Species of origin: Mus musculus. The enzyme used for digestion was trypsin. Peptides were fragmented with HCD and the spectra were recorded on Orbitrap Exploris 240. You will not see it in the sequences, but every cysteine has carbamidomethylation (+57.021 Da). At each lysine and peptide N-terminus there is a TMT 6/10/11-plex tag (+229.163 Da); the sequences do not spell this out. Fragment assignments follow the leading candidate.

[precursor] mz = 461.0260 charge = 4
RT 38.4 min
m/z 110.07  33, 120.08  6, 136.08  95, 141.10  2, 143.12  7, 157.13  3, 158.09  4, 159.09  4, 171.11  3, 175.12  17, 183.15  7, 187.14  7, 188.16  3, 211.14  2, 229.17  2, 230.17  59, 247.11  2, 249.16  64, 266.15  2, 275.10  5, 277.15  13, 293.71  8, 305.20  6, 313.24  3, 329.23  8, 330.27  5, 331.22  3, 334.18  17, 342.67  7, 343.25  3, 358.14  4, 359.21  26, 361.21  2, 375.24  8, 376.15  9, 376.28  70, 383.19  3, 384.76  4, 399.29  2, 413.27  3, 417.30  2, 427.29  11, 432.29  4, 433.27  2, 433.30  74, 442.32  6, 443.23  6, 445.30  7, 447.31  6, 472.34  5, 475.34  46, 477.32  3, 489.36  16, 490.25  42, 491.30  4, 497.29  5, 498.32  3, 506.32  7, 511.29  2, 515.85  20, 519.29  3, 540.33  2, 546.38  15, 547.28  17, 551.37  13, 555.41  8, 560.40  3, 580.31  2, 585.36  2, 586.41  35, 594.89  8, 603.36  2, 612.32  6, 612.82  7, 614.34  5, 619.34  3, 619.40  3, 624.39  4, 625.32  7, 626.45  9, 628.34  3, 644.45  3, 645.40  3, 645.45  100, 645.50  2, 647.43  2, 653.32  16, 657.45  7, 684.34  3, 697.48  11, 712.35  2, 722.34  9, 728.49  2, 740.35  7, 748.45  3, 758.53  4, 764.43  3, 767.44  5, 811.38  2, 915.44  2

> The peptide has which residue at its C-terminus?
K, that is, lysine.

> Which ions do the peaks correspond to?
376.28 y1 +K; 489.36 y2 +L; 586.41 y3 +P; 293.71 y3^2; 472.34 y4^2 +K; 515.85 y5^2 +S; 551.37 y6^2 +A; 594.89 y7^2 +S; 359.21 b1 +E; 490.25 b2 +M; 653.32 b3 +Y; 740.35 b4 +S; 811.38 b5 +A; 628.34 b7^2 +SK; 722.34 b4-18; 619.34 b7-18^2; 331.22 a1; 625.32 a3; 712.35 a4; 603.36 internal SASK; 136.08 imm. Y; 230.17 tag ion

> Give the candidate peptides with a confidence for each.
#1 EMYSASKPLK	very high, 99%

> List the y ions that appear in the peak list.
y1, y2, y3, y4, y5, y6 and y7.